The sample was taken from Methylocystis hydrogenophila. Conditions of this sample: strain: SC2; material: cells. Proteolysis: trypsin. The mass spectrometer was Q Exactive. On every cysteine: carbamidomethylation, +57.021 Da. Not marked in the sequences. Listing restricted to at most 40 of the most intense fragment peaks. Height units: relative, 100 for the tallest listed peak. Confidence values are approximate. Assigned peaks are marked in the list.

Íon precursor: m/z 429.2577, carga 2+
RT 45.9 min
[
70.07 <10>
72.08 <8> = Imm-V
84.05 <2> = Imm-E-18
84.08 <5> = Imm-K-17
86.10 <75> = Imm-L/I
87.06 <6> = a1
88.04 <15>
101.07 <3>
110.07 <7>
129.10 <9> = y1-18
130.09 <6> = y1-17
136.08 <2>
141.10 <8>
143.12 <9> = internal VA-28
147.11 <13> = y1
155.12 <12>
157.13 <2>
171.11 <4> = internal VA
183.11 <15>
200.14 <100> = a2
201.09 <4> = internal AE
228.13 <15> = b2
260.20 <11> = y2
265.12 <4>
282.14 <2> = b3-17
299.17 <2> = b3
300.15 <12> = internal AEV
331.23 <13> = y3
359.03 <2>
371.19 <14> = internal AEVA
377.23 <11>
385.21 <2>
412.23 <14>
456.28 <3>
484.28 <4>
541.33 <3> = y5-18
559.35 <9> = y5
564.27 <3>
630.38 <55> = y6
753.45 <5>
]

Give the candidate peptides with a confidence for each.
1) NIAEVALK [98%]